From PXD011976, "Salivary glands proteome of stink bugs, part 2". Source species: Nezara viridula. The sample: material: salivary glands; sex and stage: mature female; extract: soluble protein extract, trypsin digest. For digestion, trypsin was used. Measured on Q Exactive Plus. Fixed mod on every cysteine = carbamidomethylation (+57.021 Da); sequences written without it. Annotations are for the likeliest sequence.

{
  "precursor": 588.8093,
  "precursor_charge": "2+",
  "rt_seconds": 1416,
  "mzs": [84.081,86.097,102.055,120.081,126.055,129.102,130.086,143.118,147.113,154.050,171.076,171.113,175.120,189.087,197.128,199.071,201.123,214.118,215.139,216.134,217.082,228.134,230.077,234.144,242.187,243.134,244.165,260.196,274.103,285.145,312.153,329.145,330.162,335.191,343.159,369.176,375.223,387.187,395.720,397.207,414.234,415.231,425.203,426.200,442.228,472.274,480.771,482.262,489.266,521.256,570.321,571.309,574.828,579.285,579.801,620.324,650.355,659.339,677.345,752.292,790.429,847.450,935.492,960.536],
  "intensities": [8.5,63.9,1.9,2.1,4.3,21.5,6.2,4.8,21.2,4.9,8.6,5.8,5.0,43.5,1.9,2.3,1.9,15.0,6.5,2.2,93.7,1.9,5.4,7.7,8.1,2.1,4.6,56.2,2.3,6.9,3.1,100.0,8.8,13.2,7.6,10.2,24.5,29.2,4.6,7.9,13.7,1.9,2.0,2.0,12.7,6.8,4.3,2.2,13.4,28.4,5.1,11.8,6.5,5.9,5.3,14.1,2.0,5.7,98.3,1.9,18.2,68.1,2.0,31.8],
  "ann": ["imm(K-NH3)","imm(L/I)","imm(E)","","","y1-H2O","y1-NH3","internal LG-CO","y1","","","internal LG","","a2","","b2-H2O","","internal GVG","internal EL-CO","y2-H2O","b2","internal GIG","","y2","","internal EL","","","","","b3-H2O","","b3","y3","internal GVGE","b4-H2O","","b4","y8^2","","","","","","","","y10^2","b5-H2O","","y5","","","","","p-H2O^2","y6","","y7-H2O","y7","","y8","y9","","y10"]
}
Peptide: SELGIGVGETSK
Assignment confidence: secure
Formula: C49H85N13O20
Intensity explained: 67%
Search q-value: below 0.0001
Protein's organism: Nezara viridula
Observed mass: 1175.604 Da
Order not fixed by the main ion series: S1-E2, G8-E9